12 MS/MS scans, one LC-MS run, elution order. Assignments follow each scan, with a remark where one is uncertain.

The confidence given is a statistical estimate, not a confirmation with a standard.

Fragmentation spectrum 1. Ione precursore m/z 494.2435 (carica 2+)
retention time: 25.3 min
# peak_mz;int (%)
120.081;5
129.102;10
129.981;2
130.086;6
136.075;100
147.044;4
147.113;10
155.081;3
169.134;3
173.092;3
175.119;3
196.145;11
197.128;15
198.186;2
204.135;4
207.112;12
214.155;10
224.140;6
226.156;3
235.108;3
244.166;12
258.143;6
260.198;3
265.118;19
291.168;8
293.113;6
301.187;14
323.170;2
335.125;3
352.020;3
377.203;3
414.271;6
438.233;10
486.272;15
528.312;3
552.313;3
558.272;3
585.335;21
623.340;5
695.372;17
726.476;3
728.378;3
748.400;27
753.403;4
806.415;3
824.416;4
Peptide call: YESGIFSGK (confidence 99%)
Fragment assignments: 120.081: F immonium | 129.102: y1-H2O | 130.086: y1-NH3 | 136.075: Y immonium | 147.113: y1 | 204.135: y2 | 207.112: int(FS-CO) | 235.108: int(FS) | 258.143: int(SGI) | 265.118: a2 | 291.168: y3 | 293.113: b2 | 438.233: y4 | 695.372: y7 | 806.415: y8-H2O | 824.416: y8

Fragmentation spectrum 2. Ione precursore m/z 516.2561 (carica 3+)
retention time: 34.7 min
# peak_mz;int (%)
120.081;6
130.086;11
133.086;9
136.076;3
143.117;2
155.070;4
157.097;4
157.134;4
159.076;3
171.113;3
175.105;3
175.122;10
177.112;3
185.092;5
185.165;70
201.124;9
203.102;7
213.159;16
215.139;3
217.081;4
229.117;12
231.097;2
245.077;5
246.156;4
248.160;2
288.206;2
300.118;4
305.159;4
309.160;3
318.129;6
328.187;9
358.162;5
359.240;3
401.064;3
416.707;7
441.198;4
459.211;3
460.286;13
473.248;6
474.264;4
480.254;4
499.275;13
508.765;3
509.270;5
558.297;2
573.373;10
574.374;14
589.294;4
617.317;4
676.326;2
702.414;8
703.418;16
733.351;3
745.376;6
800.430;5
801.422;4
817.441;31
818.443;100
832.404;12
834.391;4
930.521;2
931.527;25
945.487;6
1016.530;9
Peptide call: MGNISPLTGSN(+0.98)GEIR (confidence 80%); alternatively none of these (confidence 20%)
Fragment assignments: 288.206: y2 | 474.264: y4 | 589.294: y5 | 676.326: y6 | 733.351: y7 | 834.391: y8

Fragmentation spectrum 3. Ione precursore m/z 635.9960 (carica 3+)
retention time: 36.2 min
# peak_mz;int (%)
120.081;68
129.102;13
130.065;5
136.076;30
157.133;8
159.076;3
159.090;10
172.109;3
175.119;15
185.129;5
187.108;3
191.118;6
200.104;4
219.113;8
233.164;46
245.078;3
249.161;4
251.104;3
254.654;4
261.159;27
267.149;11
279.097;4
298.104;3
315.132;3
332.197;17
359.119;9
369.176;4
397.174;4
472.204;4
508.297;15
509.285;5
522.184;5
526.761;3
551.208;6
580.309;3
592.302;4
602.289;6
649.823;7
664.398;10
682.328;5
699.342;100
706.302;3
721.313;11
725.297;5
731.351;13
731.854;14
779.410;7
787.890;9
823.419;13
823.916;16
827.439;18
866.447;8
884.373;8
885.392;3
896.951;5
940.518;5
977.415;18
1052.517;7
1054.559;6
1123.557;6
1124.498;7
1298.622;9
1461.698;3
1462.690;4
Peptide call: IFALYDENLKPGPGSER (confidence 99%)
Fragment assignments: 120.081: F immonium | 136.076: Y immonium | 157.133: int(AL-CO) | 175.119: y1 | 185.129: int(AL) | 191.118: int(FA-CO) | 219.113: int(FA) | 233.164: a2 | 245.078: int(DE) | 251.104: int(YD-CO) | 261.159: b2 | 279.097: int(YD) | 332.197: b3 | 359.119: int(DEN) | 472.204: int(DENL) | 522.184: int(YDEN) | 592.302: y11++ | 602.289: y6 | 649.823: y12++ | 682.328: y7-NH3 | 699.342: y7 | 731.351: y13++ | 731.854: y13++ 13C | 787.890: y14++ | 823.419: y15++ | 823.916: y15++ 13C | 827.439: y8 | 866.447: b16++ | 896.951: y16++ | 940.518: y9 | 1054.559: y10 | 1298.622: y12 | 1461.698: y13 | 1462.690: y13 13C

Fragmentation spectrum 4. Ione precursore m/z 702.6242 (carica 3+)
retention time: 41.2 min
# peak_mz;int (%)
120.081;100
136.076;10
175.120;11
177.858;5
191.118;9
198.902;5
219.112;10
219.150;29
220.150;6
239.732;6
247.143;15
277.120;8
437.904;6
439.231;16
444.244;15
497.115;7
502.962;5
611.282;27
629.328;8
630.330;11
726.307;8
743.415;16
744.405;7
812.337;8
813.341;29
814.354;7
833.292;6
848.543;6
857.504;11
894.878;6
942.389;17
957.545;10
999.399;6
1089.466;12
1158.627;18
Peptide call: FGDGPDDELAFESN(+0.98)GDYTR (confidence 90%)
Fragment assignments: 120.081: F immonium | 136.076: Y immonium | 175.120: y1 | 191.118: int(AF-CO) | 219.112: int(AF) | 277.120: int(FE) | 439.231: y3 | 611.282: y5 | 726.307: y6 | 813.341: y7 | 833.292: b8 | 942.389: y8 | 999.399: b10-H2O | 1089.466: y9

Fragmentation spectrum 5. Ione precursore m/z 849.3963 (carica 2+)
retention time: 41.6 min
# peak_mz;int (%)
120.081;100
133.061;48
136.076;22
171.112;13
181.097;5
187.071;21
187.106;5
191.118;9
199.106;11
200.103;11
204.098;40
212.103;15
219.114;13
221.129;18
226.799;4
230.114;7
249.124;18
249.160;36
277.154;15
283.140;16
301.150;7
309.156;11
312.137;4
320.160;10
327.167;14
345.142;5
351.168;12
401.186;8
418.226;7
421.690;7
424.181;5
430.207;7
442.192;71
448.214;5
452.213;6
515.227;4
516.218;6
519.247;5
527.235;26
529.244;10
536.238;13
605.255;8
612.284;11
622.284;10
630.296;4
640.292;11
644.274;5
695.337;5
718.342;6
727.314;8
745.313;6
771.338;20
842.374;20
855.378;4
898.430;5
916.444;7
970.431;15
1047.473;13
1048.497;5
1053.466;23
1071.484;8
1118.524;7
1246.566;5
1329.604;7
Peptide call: LYPTQDPTMAQTFAN (confidence 99%)
Fragment assignments: 120.081: F immonium | 133.061: y1 | 136.076: Y immonium | 187.071: y2-NH3 | 204.098: y2 | 249.160: a2 | 277.154: b2 | 283.140: int(AQT-H2O) | 301.150: int(AQT) | 309.156: int(PTQ-H2O) | 320.160: int(TFA) | 327.167: int(PTQ) | 345.142: int(TQD) | 351.168: y3 | 401.186: int(PTMA) | 442.192: int(PTQD) | 452.213: y4 | 529.244: int(PTMAQ) | 630.296: int(PTMAQT) | 640.292: int(PTQDPT) | 718.342: b6 | 898.430: b8-H2O | 916.444: b8 | 1047.473: b9 | 1118.524: b10 | 1246.566: b11 | 1329.604: b12-H2O

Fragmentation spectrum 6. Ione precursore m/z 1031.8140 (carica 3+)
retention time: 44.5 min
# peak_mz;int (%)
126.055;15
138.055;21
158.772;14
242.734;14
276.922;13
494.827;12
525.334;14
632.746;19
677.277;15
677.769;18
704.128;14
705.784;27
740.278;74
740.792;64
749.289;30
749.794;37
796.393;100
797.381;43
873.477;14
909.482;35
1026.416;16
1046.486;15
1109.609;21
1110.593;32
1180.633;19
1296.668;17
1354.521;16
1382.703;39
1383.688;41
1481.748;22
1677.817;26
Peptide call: DDDGHGTHTSSTAAGSIVSDASLLGYATGTAR picked at isotope +2 (confidence 90%)
Fragment assignments: 632.746: b13-H2O++ | 677.277: b14++ | 705.784: b15++ | 740.278: b16-H2O++ | 749.289: b16++ | 749.794: b16++ 13C | 796.393: y8 | 909.482: y9 | 1026.416: b22-H2O++ | 1109.609: y11 | 1180.633: y12 | 1382.703: y14 | 1481.748: y15

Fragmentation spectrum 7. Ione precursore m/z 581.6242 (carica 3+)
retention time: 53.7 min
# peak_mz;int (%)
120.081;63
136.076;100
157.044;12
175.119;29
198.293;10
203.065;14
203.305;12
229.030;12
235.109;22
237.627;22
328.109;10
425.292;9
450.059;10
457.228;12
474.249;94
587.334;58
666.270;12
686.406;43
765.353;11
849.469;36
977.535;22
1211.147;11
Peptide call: SDTSQFVQYVLPAMR picked at isotope +1 (confidence 99%)
Fragment assignments: 120.081: F immonium | 136.076: Y immonium | 175.119: y1 | 203.065: b2 | 237.627: y4++ | 457.228: y4-NH3 | 474.249: y4 | 587.334: y5 | 666.270: b6 | 686.406: y6 | 765.353: b7 | 849.469: y7 | 977.535: y8

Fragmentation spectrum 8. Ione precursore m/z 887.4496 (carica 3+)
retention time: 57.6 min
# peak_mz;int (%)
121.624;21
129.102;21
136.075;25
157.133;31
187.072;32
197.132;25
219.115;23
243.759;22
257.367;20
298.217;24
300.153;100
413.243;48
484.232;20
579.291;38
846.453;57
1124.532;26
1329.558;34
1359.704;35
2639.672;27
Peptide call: DAIILGSQDYSHWDVIGPLPSYGR picked at isotope +1 (confidence 80%); alternatively DAIILGSQ(+0.98)DYSHWDVIGPLPSYGR (confidence 5%)
Fragment assignments (best match): 136.075: Y immonium | 187.072: b2 | 300.153: b3 | 413.243: b4 | 579.291: y5 | 846.453: y8 | 1124.532: b21-NH3++ | 1359.704: y12

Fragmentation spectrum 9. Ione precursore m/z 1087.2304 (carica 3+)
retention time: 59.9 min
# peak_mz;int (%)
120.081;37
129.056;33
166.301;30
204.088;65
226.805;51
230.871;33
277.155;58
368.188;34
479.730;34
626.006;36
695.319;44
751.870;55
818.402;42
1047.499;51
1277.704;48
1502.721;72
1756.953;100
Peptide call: RDSTSASLSAANNNIPAPTLNLNGLISAFSNK picked at isotope +1 (confidence 60%); alternatively none of these (confidence 40%)
Fragment assignments: 120.081: F immonium | 479.730: b10-H2O++ | 695.319: b14++ | 751.870: b15++ | 818.402: b8 | 1047.499: b11 | 1277.704: y12 | 1502.721: b15 | 1756.953: y17

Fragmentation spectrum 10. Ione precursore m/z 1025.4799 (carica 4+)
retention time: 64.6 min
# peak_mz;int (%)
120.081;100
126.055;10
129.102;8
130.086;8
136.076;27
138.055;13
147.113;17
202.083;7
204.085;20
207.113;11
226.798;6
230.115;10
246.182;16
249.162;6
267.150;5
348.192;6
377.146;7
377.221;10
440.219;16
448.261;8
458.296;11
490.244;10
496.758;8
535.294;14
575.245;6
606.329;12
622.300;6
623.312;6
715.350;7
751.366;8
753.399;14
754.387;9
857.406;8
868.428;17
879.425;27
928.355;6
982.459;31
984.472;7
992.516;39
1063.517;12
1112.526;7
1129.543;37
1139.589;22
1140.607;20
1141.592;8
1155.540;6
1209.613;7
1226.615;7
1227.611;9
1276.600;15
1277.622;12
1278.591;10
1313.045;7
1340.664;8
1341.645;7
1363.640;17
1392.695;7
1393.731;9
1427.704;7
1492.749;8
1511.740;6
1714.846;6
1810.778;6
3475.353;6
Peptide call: GLLHSDQQLFSGGSTNAQVNAYSSNSASFFNDFASAMVK picked at isotope +1 (confidence 75%); alternatively GLLHSDQQLFSGGSTNAQVNAYSSN(+0.98)SASFFNDFASAMVK (confidence 20%)
Fragment assignments (best match): 120.081: F immonium | 129.102: y1-H2O | 130.086: y1-NH3 | 136.076: Y immonium | 147.113: y1 | 202.083: int(SN) | 230.115: int(ASA) | 246.182: y2 | 348.192: int(LFS) | 377.146: int(FND) | 377.221: y3 | 440.219: b8++ | 448.261: y4 | 496.758: b9++ | 535.294: y5 | 606.329: y6 | 623.312: b6 | 751.366: b7 | 753.399: y7 | 857.406: b17++ | 868.428: y8 | 879.425: b8 | 982.459: y9 | 992.516: b9 | 1063.517: b21++ | 1112.526: y10-NH3 | 1129.543: y10 | 1139.589: b10 | 1209.613: b11-NH3 | 1226.615: b11 | 1227.611: b11 13C | 1276.600: y11 | 1340.664: b13 | 1363.640: y12 | 1427.704: b14 | 1511.740: b15-NH3

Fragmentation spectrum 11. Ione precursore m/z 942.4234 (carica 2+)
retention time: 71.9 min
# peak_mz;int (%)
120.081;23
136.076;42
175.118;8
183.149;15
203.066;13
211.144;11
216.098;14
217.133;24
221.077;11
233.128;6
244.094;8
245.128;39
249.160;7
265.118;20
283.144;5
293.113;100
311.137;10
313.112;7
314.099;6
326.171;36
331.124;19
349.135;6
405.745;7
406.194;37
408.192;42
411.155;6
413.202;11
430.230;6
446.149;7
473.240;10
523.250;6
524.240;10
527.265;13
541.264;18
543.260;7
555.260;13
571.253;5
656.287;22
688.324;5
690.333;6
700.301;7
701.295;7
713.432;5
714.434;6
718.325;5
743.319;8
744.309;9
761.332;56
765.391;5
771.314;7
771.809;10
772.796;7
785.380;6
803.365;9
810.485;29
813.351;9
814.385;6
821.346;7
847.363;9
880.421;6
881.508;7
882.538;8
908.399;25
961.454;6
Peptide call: YELYPFYFPLDSQDS (confidence 90%)
Fragment assignments: 120.081: F immonium | 136.076: Y immonium | 183.149: int(PL-CO) | 203.066: y2-H2O | 211.144: int(PL) | 216.098: int(SQ) | 217.133: int(PF-CO) | 221.077: y2 | 244.094: int(QD) | 245.128: int(PF) | 265.118: a2 | 283.144: int(FY-CO) | 293.113: b2 | 311.137: int(FY) | 326.171: int(PLD) | 331.124: y3-H2O | 349.135: y3 | 406.194: b3 | 408.192: int(YPF) | 413.202: int(PLDS) | 446.149: int(DSQD) | 473.240: int(FPLD) | 541.264: int(PLDSQ) | 555.260: int(PFYF) | 571.253: int(YPFY) | 656.287: int(PLDSQD) | 743.319: y7-H2O | 744.309: y7-NH3 | 761.332: y7 | 908.399: y8

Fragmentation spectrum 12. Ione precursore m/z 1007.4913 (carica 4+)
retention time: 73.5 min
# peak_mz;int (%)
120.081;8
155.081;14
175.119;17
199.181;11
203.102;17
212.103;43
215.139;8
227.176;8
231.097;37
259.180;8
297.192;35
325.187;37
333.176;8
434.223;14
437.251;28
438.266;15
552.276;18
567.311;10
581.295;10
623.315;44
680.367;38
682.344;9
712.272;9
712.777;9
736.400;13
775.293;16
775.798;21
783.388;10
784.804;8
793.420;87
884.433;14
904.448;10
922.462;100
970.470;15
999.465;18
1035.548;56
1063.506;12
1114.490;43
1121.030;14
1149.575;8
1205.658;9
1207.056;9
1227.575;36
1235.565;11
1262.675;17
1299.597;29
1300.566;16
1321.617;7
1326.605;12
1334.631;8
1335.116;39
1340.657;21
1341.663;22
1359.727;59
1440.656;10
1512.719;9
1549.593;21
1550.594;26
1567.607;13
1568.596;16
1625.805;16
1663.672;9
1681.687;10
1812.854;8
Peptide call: TEITGVLYHEMTHIWQWN(+0.98)GNGQAPGGLIEGIADYVR (confidence 75%); alternatively TEITGVLYHEMTHIWQWNGN(+0.98)GQAPGGLIEGIADYVR (confidence 10%)
Fragment assignments (best match): 155.081: int(PG) | 175.119: y1 | 199.181: int(LI-CO) | 203.102: a2 | 212.103: int(PGG) | 215.139: int(IT) | 227.176: int(LI) | 231.097: b2 | 325.187: int(PGGL) | 437.251: y3 | 552.276: y4 | 567.311: int(PGGLIE) | 623.315: y5 | 680.367: y13++ | 736.400: y6 | 793.420: y7 | 904.448: y8-H2O | 922.462: y8 | 970.470: b16++ | 1035.548: y9 | 1063.506: b17++ | 1121.030: b18++ | 1205.658: y11 | 1262.675: y12 | 1359.727: y13 | 1512.719: b13 | 1625.805: b14

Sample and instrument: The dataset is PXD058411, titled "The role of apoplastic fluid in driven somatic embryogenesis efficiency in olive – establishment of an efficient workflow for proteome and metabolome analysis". Sampled organism(s): Olea europaea subsp. europaea. Sample conditions: strain: cultivar Galega vulgar, embryogenic line; material: conditioned culture medium (secretome). Enzyme: trypsin. Instrument for these spectra: Orbitrap Exploris 240.